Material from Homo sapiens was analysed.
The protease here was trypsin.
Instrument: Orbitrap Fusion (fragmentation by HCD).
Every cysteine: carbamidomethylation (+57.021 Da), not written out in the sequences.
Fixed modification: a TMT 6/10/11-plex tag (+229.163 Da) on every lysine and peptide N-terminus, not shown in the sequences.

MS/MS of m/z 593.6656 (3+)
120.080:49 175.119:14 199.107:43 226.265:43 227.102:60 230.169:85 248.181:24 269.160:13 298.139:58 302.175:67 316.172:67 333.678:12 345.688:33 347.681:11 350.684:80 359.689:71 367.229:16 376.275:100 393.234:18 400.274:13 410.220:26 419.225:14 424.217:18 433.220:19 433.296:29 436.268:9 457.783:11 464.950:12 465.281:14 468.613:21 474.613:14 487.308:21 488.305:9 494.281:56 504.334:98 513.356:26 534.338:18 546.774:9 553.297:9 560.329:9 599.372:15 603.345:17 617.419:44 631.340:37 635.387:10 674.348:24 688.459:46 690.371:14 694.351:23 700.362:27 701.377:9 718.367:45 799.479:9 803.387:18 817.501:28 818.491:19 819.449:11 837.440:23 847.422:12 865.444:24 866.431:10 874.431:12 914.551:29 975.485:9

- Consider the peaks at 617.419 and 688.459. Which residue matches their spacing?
  The spacing of 71.040 matches alanine (A), whose residue mass is 71.037.

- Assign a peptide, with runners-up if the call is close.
  YTHSFPEALQK (0.99)

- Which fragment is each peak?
  imm. F at 120.08 | int. PE-CO at 199.11 | int. PE at 227.10 | intact tag at 230.17 | int. PEA at 298.14 | b3++ at 316.17 | b4-H2O++ at 350.68 | b4++ at 359.69 | y1 at 376.28 | b1 at 393.23 | b5-H2O++ at 424.22 | b5++ at 433.22 | y6++ at 457.78 | y2-NH3 at 487.31 | b2 at 494.28 | y2 at 504.33 | a3 at 603.35 | y3 at 617.42 | b3 at 631.34 | y4 at 688.46 | b4-H2O at 700.36 | b4 at 718.37 | y5-H2O at 799.48 | y5 at 817.50 | a5 at 837.44 | b5-H2O at 847.42 | b5 at 865.44 | y6 at 914.55

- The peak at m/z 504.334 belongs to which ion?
  m/z 504.334: y2, the last 2 residues (QK), charge 1+.

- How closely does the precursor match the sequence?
  -1.1 ppm, based on a calculated m/z of 593.6662.